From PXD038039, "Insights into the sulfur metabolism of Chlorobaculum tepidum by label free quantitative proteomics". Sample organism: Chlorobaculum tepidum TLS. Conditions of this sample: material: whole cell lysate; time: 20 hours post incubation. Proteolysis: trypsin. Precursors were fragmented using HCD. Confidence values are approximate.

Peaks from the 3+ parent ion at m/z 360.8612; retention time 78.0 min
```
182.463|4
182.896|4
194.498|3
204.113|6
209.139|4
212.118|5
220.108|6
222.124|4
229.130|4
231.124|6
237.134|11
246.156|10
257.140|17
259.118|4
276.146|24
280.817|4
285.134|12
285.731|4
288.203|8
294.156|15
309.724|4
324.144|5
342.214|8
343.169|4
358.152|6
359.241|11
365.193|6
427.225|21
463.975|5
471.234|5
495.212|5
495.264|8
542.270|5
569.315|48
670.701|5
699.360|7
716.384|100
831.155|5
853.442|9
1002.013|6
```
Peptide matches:
1) AGVHFGH[Oxidation]LAR, 0.75
Ions assigned:
```
182.463|4 = ?
182.896|4 = ?
194.498|3 = ?
204.113|6 = ?
209.139|4 = internal VH-CO
212.118|5 = ?
220.108|6 = ?
222.124|4 = ?
229.130|4 = y2-NH3
231.124|6 = ?
237.134|11 = internal VH
246.156|10 = y2
257.140|17 = internal HF-CO
259.118|4 = ?
276.146|24 = ?
280.817|4 = ?
285.134|12 = internal HF
285.731|4 = ?
288.203|8 = ?
294.156|15 = internal GVH
309.724|4 = ?
324.144|5 = ?
342.214|8 = y3-NH3
343.169|4 = ?
358.152|6 = internal FGH[Oxidation]
359.241|11 = y3
365.193|6 = b4
427.225|21 = y7++
463.975|5 = ?
471.234|5 = internal FGH[Oxidation]L
495.212|5 = internal HFGH[Oxidation]
495.264|8 = y4-NH3
542.270|5 = ?
569.315|48 = y5
670.701|5 = ?
699.360|7 = y6-NH3
716.384|100 = y6
831.155|5 = ?
853.442|9 = y7
1002.013|6 = ?
```